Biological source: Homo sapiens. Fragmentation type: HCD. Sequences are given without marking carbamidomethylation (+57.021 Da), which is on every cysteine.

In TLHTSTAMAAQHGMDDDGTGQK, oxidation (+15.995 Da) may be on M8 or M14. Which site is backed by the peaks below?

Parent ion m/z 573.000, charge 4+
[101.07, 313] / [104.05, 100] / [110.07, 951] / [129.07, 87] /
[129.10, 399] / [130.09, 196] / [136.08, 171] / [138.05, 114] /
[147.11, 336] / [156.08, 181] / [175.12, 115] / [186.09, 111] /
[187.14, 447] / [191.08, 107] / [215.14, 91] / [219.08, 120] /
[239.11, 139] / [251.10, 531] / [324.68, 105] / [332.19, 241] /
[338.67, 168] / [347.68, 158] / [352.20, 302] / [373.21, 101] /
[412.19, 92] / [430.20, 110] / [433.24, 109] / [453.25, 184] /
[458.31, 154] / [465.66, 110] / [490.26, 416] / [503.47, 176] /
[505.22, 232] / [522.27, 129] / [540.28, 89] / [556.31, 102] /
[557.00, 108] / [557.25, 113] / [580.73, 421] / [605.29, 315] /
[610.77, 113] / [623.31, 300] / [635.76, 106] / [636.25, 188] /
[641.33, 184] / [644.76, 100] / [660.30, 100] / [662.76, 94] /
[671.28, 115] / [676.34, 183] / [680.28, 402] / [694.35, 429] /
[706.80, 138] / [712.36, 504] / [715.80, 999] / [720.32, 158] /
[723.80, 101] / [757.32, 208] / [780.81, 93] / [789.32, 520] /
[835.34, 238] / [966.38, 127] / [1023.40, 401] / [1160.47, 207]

Agreement with y_11++ at 580.73, y_13++ at 680.28 and y_14++ at 715.80 is found for M8 but not for M14. The site is M8: TLHTSTAM[Oxidation]AAQHGMDDDGTGQK.

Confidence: firm
Explained peaks:
101.07: immonium Q
104.05: immonium M
110.07: immonium H
129.10: y_1-H2O+
130.09: y_1-NH3+
147.11: y_1+
186.09: GQ internal
187.14: a_2+
191.08: AM[Oxidation]-CO internal
215.14: b_2+
219.08: AM[Oxidation] internal
239.11: HT internal
332.19: y_3+
347.68: b_7-H2O++
352.20: b_3+
430.20: b_8++
433.24: y_4+
453.25: b_4+
490.26: y_5+
522.27: b_5-H2O+
540.28: b_5+
557.00: prec-CH4SO++++
557.25: prec-CH4SO++++ isotope
580.73: y_11++
605.29: y_6+
623.31: b_6-H2O+
635.76: y_12-H2O++
636.25: y_12-NH3++
641.33: b_6+
644.76: y_12++
671.28: y_13-H2O++
680.28: y_13++
694.35: b_7-H2O+
706.80: y_14-H2O++
712.36: b_7+
715.80: y_14++
720.32: y_7+
757.32: y_15-CH4SO++
789.32: y_15++
835.34: y_8+
966.38: y_9+
1023.40: y_10+
1160.47: y_11+